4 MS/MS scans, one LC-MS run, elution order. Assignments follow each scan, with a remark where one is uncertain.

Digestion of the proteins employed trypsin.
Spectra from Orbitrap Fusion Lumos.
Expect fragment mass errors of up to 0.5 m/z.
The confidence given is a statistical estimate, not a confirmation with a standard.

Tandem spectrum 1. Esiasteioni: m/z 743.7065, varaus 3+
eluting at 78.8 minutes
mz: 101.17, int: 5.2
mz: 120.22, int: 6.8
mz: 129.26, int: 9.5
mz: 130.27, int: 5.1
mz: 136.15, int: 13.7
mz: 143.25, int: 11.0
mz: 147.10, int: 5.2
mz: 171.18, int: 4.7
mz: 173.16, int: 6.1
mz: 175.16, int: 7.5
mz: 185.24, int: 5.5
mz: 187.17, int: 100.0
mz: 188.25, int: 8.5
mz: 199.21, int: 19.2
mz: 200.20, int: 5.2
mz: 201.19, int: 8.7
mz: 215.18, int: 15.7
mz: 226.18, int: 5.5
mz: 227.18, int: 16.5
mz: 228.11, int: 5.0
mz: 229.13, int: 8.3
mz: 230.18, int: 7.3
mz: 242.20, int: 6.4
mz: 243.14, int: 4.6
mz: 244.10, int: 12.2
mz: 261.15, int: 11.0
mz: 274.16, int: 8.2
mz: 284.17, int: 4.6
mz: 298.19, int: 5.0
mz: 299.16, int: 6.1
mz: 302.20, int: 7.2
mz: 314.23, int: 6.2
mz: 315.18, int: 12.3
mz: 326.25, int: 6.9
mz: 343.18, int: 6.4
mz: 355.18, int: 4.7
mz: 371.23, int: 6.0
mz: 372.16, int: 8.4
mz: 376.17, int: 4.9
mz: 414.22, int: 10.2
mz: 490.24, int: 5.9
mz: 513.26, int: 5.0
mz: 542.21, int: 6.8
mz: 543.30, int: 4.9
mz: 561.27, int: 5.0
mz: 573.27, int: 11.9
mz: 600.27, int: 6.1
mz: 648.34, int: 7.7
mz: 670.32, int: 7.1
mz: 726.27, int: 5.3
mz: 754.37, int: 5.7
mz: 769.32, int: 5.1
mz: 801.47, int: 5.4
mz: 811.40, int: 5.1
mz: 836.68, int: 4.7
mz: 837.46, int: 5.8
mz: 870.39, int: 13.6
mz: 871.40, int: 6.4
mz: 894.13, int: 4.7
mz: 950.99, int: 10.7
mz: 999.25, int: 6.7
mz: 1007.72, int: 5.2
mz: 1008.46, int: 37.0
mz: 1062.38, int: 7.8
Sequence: DQAVQLEPYDTVTVQGFYR
How sure: very likely
Calculated mass: 2228.0750 Da
Precursor neutral mass: 2228.098 Da
Peak annotations:
mz: 101.17, int: 5.2 = ?
mz: 120.22, int: 6.8 = immonium F
mz: 129.26, int: 9.5 = ?
mz: 130.27, int: 5.1 = ?
mz: 136.15, int: 13.7 = immonium Y
mz: 143.25, int: 11.0 = ?
mz: 147.10, int: 5.2 = ?
mz: 171.18, int: 4.7 = ?
mz: 173.16, int: 6.1 = ?
mz: 175.16, int: 7.5 = y1
mz: 185.24, int: 5.5 = ?
mz: 187.17, int: 100.0 = ?
mz: 188.25, int: 8.5 = ?
mz: 199.21, int: 19.2 = ?
mz: 200.20, int: 5.2 = ?
mz: 201.19, int: 8.7 = ?
mz: 215.18, int: 15.7 = ?
mz: 226.18, int: 5.5 = b2-H2O
mz: 227.18, int: 16.5 = b2-NH3
mz: 228.11, int: 5.0 = ?
mz: 229.13, int: 8.3 = ?
mz: 230.18, int: 7.3 = ?
mz: 242.20, int: 6.4 = ?
mz: 243.14, int: 4.6 = ?
mz: 244.10, int: 12.2 = b2
mz: 261.15, int: 11.0 = ?
mz: 274.16, int: 8.2 = ?
mz: 284.17, int: 4.6 = ?
mz: 298.19, int: 5.0 = b3-NH3
mz: 299.16, int: 6.1 = ?
mz: 302.20, int: 7.2 = ?
mz: 314.23, int: 6.2 = ?
mz: 315.18, int: 12.3 = b3
mz: 326.25, int: 6.9 = ?
mz: 343.18, int: 6.4 = ?
mz: 355.18, int: 4.7 = ?
mz: 371.23, int: 6.0 = ?
mz: 372.16, int: 8.4 = ?
mz: 376.17, int: 4.9 = ?
mz: 414.22, int: 10.2 = b4
mz: 490.24, int: 5.9 = ?
mz: 513.26, int: 5.0 = ?
mz: 542.21, int: 6.8 = ?
mz: 543.30, int: 4.9 = ?
mz: 561.27, int: 5.0 = ?
mz: 573.27, int: 11.9 = ?
mz: 600.27, int: 6.1 = ?
mz: 648.34, int: 7.7 = ?
mz: 670.32, int: 7.1 = y5
mz: 726.27, int: 5.3 = ?
mz: 754.37, int: 5.7 = ?
mz: 769.32, int: 5.1 = y6
mz: 801.47, int: 5.4 = ?
mz: 811.40, int: 5.1 = ?
mz: 836.68, int: 4.7 = ?
mz: 837.46, int: 5.8 = ?
mz: 870.39, int: 13.6 = y7
mz: 871.40, int: 6.4 = y7 isotope
mz: 894.13, int: 4.7 = ?
mz: 950.99, int: 10.7 = ?
mz: 999.25, int: 6.7 = ?
mz: 1007.72, int: 5.2 = ?
mz: 1008.46, int: 37.0 = ?
mz: 1062.38, int: 7.8 = ?

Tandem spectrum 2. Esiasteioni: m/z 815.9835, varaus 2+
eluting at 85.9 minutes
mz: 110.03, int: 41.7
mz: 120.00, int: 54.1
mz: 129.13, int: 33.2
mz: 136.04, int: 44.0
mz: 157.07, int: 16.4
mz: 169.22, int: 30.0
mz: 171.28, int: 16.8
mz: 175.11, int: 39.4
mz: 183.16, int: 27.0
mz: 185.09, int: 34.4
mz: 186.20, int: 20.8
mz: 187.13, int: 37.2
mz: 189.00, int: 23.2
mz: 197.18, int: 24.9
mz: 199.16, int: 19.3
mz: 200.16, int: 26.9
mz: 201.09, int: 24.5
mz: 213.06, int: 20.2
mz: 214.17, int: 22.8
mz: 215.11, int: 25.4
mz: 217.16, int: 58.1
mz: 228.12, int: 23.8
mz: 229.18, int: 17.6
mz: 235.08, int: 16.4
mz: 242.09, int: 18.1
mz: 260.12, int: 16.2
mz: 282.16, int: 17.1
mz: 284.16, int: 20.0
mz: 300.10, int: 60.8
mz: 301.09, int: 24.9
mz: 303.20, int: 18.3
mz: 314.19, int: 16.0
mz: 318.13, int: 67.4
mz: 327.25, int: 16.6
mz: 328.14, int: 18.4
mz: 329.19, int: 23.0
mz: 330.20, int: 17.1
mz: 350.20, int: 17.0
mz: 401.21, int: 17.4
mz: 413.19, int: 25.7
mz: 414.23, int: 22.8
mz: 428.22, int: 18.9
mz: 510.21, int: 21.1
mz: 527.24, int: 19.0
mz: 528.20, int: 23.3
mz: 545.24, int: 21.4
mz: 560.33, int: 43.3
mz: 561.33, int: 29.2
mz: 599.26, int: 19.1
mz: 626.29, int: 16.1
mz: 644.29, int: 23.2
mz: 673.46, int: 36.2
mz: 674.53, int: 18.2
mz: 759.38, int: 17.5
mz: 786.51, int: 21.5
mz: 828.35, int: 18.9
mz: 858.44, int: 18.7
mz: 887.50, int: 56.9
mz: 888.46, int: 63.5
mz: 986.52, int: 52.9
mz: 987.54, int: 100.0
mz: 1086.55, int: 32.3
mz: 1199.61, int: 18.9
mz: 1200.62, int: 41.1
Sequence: SETLNVVTLLGSLRK at M+1
How sure: near certain
Calculated mass: 1628.9461 Da
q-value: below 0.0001
Precursor neutral mass: 1629.952 Da (M+1 peak)
Peak annotations:
mz: 110.03, int: 41.7 = ?
mz: 120.00, int: 54.1 = ?
mz: 129.13, int: 33.2 = y1-H2O
mz: 136.04, int: 44.0 = ?
mz: 157.07, int: 16.4 = ?
mz: 169.22, int: 30.0 = ?
mz: 171.28, int: 16.8 = ?
mz: 175.11, int: 39.4 = ?
mz: 183.16, int: 27.0 = ?
mz: 185.09, int: 34.4 = ?
mz: 186.20, int: 20.8 = ?
mz: 187.13, int: 37.2 = ?
mz: 189.00, int: 23.2 = a2
mz: 197.18, int: 24.9 = ?
mz: 199.16, int: 19.3 = ?
mz: 200.16, int: 26.9 = ?
mz: 201.09, int: 24.5 = ?
mz: 213.06, int: 20.2 = ?
mz: 214.17, int: 22.8 = ?
mz: 215.11, int: 25.4 = ?
mz: 217.16, int: 58.1 = b2
mz: 228.12, int: 23.8 = ?
mz: 229.18, int: 17.6 = ?
mz: 235.08, int: 16.4 = ?
mz: 242.09, int: 18.1 = ?
mz: 260.12, int: 16.2 = ?
mz: 282.16, int: 17.1 = ?
mz: 284.16, int: 20.0 = ?
mz: 300.10, int: 60.8 = b3-H2O
mz: 301.09, int: 24.9 = ?
mz: 303.20, int: 18.3 = y2
mz: 314.19, int: 16.0 = ?
mz: 318.13, int: 67.4 = b3
mz: 327.25, int: 16.6 = ?
mz: 328.14, int: 18.4 = ?
mz: 329.19, int: 23.0 = ?
mz: 330.20, int: 17.1 = ?
mz: 350.20, int: 17.0 = ?
mz: 401.21, int: 17.4 = ?
mz: 413.19, int: 25.7 = b4-H2O
mz: 414.23, int: 22.8 = ?
mz: 428.22, int: 18.9 = ?
mz: 510.21, int: 21.1 = ?
mz: 527.24, int: 19.0 = b5-H2O
mz: 528.20, int: 23.3 = b5-NH3
mz: 545.24, int: 21.4 = b5
mz: 560.33, int: 43.3 = y5
mz: 561.33, int: 29.2 = ?
mz: 599.26, int: 19.1 = ?
mz: 626.29, int: 16.1 = b6-H2O
mz: 644.29, int: 23.2 = b6
mz: 673.46, int: 36.2 = y6
mz: 674.53, int: 18.2 = y6 isotope
mz: 759.38, int: 17.5 = ?
mz: 786.51, int: 21.5 = y7
mz: 828.35, int: 18.9 = ?
mz: 858.44, int: 18.7 = ?
mz: 887.50, int: 56.9 = y8
mz: 888.46, int: 63.5 = ?
mz: 986.52, int: 52.9 = y9
mz: 987.54, int: 100.0 = ?
mz: 1086.55, int: 32.3 = ?
mz: 1199.61, int: 18.9 = y11
mz: 1200.62, int: 41.1 = ?

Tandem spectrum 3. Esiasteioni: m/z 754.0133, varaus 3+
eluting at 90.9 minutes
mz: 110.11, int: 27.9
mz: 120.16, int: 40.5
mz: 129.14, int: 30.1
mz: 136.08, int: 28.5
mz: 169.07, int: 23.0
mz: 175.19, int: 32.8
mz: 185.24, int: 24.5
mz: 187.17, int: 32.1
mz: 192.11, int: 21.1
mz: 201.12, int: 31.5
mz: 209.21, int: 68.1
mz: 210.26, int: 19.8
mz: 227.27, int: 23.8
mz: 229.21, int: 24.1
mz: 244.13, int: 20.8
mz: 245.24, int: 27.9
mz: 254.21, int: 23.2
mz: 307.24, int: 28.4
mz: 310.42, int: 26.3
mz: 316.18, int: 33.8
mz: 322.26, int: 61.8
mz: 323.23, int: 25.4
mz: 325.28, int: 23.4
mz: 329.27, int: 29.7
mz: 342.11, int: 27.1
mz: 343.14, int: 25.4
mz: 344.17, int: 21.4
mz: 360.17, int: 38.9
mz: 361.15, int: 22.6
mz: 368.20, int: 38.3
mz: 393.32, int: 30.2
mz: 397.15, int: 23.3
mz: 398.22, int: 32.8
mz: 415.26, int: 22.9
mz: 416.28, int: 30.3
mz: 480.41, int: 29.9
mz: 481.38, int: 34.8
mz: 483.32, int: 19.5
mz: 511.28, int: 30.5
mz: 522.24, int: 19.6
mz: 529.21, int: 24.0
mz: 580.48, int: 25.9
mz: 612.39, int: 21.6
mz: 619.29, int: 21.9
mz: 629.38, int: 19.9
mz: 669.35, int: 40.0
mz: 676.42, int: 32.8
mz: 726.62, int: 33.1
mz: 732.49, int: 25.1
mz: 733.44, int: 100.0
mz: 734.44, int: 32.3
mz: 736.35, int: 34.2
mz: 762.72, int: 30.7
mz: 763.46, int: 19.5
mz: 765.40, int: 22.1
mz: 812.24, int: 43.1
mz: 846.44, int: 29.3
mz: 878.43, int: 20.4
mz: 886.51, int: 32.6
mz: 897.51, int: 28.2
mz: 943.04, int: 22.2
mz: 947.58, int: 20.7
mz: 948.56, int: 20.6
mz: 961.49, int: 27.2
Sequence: [Glu->pyro-Glu]-EGC[Carbamidomethyl]SLEDAVENIDIGGPTM[Oxidation]VR
How sure: likely
Precursor neutral mass: 2259.018 Da
Peak annotations:
mz: 110.11, int: 27.9 = ?
mz: 120.16, int: 40.5 = ?
mz: 129.14, int: 30.1 = ?
mz: 136.08, int: 28.5 = ?
mz: 169.07, int: 23.0 = b2
mz: 175.19, int: 32.8 = y1
mz: 185.24, int: 24.5 = ?
mz: 187.17, int: 32.1 = ?
mz: 192.11, int: 21.1 = ?
mz: 201.12, int: 31.5 = ?
mz: 209.21, int: 68.1 = ?
mz: 210.26, int: 19.8 = ?
mz: 227.27, int: 23.8 = ?
mz: 229.21, int: 24.1 = ?
mz: 244.13, int: 20.8 = ?
mz: 245.24, int: 27.9 = ?
mz: 254.21, int: 23.2 = ?
mz: 307.24, int: 28.4 = ?
mz: 310.42, int: 26.3 = y5 2+
mz: 316.18, int: 33.8 = ?
mz: 322.26, int: 61.8 = ?
mz: 323.23, int: 25.4 = ?
mz: 325.28, int: 23.4 = ?
mz: 329.27, int: 29.7 = b3
mz: 342.11, int: 27.1 = ?
mz: 343.14, int: 25.4 = ?
mz: 344.17, int: 21.4 = ?
mz: 360.17, int: 38.9 = ?
mz: 361.15, int: 22.6 = ?
mz: 368.20, int: 38.3 = ?
mz: 393.32, int: 30.2 = ?
mz: 397.15, int: 23.3 = ?
mz: 398.22, int: 32.8 = b4-H2O
mz: 415.26, int: 22.9 = ?
mz: 416.28, int: 30.3 = b4
mz: 480.41, int: 29.9 = ?
mz: 481.38, int: 34.8 = y9 2+
mz: 483.32, int: 19.5 = ?
mz: 511.28, int: 30.5 = b5-H2O
mz: 522.24, int: 19.6 = y4
mz: 529.21, int: 24.0 = b5
mz: 580.48, int: 25.9 = ?
mz: 612.39, int: 21.6 = ?
mz: 619.29, int: 21.9 = y5
mz: 629.38, int: 19.9 = ?
mz: 669.35, int: 40.0 = ?
mz: 676.42, int: 32.8 = y6
mz: 726.62, int: 33.1 = ?
mz: 732.49, int: 25.1 = ?
mz: 733.44, int: 100.0 = y7
mz: 734.44, int: 32.3 = y7 isotope
mz: 736.35, int: 34.2 = ?
mz: 762.72, int: 30.7 = ?
mz: 763.46, int: 19.5 = ?
mz: 765.40, int: 22.1 = ?
mz: 812.24, int: 43.1 = ?
mz: 846.44, int: 29.3 = y8
mz: 878.43, int: 20.4 = ?
mz: 886.51, int: 32.6 = ?
mz: 897.51, int: 28.2 = ?
mz: 943.04, int: 22.2 = ?
mz: 947.58, int: 20.7 = ?
mz: 948.56, int: 20.6 = ?
mz: 961.49, int: 27.2 = y9

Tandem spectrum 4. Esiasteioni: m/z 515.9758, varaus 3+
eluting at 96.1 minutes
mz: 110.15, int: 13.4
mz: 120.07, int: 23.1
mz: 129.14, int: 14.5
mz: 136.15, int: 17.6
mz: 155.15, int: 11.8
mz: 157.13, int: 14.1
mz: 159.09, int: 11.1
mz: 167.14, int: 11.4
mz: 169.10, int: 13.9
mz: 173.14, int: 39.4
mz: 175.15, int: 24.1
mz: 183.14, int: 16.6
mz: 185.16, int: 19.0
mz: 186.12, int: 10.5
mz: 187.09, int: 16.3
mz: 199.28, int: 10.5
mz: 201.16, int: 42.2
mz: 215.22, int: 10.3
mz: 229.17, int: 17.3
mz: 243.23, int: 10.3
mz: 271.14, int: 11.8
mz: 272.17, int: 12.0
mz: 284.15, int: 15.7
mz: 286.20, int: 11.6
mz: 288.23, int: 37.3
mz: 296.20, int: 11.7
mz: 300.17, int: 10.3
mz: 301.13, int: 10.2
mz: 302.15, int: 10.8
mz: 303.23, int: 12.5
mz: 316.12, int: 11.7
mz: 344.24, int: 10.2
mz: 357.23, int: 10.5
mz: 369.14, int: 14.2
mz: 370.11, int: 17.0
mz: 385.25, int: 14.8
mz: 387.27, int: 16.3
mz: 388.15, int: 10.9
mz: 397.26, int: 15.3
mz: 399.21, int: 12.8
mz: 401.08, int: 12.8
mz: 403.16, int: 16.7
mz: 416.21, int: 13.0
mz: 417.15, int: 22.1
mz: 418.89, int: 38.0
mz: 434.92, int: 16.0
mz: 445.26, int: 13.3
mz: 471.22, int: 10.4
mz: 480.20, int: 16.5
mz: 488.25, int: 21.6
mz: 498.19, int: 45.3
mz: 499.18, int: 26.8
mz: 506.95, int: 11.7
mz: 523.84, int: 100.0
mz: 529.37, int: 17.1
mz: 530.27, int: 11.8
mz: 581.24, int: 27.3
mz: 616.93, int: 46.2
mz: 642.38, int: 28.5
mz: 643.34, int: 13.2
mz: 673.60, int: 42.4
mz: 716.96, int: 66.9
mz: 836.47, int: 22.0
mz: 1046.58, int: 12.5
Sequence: ISLADPLH[Carbamidomethyl]LILGAR
How sure: toss-up
Not ruled out: ISLADPLH[Carbamidomethyl]LIIGAR [long shot]
The sequence fits with Ile and with Leu.
Precursor neutral mass: 1544.906 Da
Peak annotations, taking the likeliest candidate:
mz: 110.15, int: 13.4 = ?
mz: 120.07, int: 23.1 = ?
mz: 129.14, int: 14.5 = ?
mz: 136.15, int: 17.6 = ?
mz: 155.15, int: 11.8 = ?
mz: 157.13, int: 14.1 = y1-H2O
mz: 159.09, int: 11.1 = ?
mz: 167.14, int: 11.4 = ?
mz: 169.10, int: 13.9 = ?
mz: 173.14, int: 39.4 = a2
mz: 175.15, int: 24.1 = y1
mz: 183.14, int: 16.6 = b2-H2O
mz: 185.16, int: 19.0 = ?
mz: 186.12, int: 10.5 = ?
mz: 187.09, int: 16.3 = ?
mz: 199.28, int: 10.5 = ?
mz: 201.16, int: 42.2 = b2
mz: 215.22, int: 10.3 = ?
mz: 229.17, int: 17.3 = y2-NH3
mz: 243.23, int: 10.3 = ?
mz: 271.14, int: 11.8 = ?
mz: 272.17, int: 12.0 = ?
mz: 284.15, int: 15.7 = ?
mz: 286.20, int: 11.6 = a3 or y3-NH3
mz: 288.23, int: 37.3 = ?
mz: 296.20, int: 11.7 = b3-H2O
mz: 300.17, int: 10.3 = ?
mz: 301.13, int: 10.2 = ?
mz: 302.15, int: 10.8 = ?
mz: 303.23, int: 12.5 = y3
mz: 316.12, int: 11.7 = ?
mz: 344.24, int: 10.2 = ?
mz: 357.23, int: 10.5 = a4
mz: 369.14, int: 14.2 = ?
mz: 370.11, int: 17.0 = ?
mz: 385.25, int: 14.8 = b4
mz: 387.27, int: 16.3 = ?
mz: 388.15, int: 10.9 = ?
mz: 397.26, int: 15.3 = ?
mz: 399.21, int: 12.8 = y4-NH3
mz: 401.08, int: 12.8 = ?
mz: 403.16, int: 16.7 = ?
mz: 416.21, int: 13.0 = y4
mz: 417.15, int: 22.1 = ?
mz: 418.89, int: 38.0 = y7 2+
mz: 434.92, int: 16.0 = ?
mz: 445.26, int: 13.3 = ?
mz: 471.22, int: 10.4 = ?
mz: 480.20, int: 16.5 = ?
mz: 488.25, int: 21.6 = ?
mz: 498.19, int: 45.3 = ?
mz: 499.18, int: 26.8 = ?
mz: 506.95, int: 11.7 = ?
mz: 523.84, int: 100.0 = y9 2+
mz: 529.37, int: 17.1 = y5
mz: 530.27, int: 11.8 = ?
mz: 581.24, int: 27.3 = ?
mz: 616.93, int: 46.2 = y11 2+
mz: 642.38, int: 28.5 = y6
mz: 643.34, int: 13.2 = y6 isotope
mz: 673.60, int: 42.4 = y12 2+
mz: 716.96, int: 66.9 = y13 2+
mz: 836.47, int: 22.0 = y7
mz: 1046.58, int: 12.5 = y9